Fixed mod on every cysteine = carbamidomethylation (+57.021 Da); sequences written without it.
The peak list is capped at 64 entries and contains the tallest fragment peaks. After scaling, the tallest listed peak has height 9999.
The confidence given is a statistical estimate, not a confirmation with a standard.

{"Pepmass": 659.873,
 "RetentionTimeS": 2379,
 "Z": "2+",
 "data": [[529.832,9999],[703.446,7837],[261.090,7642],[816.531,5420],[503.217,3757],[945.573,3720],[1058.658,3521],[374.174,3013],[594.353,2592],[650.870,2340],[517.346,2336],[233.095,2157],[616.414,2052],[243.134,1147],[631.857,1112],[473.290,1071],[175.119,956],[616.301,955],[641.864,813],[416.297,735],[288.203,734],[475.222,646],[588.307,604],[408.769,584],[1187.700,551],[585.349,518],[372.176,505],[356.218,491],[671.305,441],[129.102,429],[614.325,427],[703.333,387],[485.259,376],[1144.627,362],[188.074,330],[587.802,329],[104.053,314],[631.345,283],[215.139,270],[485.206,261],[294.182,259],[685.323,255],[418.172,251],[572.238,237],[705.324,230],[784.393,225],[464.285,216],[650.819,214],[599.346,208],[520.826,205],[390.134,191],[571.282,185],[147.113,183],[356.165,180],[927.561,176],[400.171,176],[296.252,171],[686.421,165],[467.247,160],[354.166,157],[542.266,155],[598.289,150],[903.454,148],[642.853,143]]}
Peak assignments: 529.832 [y9++], 703.446 [y6], 261.090 [b2], 816.531 [y7], 503.217 [b4], 945.573 [y8], 1058.658 [y9], 374.174 [b3], 594.353 [y10++], 650.870 [precursor-H2O++], 517.346 [y4], 233.095 [a2], 616.414 [y5], 243.134 [internal-EL], 473.290 [y8++], 175.119 [y1], 616.301 [b5], 416.297 [y3], 288.203 [y2], 475.222 [a4], 588.307 [a5], 408.769 [y7++], 1187.700 [y10], 585.349 [y10-H2O++], 372.176 [internal-ELE], 356.218 [internal-LEL], 703.333 [b6], 485.259 [internal-ELEL], 1144.627 [b10], 104.053 [immonium M], 215.139 [internal-EL-CO], 485.206 [b4-H2O], 685.323 [b6-H2O], 784.393 [b7-H2O], 464.285 [y8-H2O++], 520.826 [y9-H2O++], 356.165 [b3-H2O], 927.561 [y8-H2O], 686.421 [y6-NH3], 354.166 [internal-ELE-H2O], 598.289 [b5-H2O], 903.454 [b8]
Proposed sequence: MELELSVTKLR
Probability: 0.99
Mods: none
Formula: C57H103N15O18S
Monoisotopic mass: 1317.7326 Da
Explained intensity: 91%

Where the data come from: Ion dissociation was performed by HCD. No biological sample was used; the peptides were synthesised.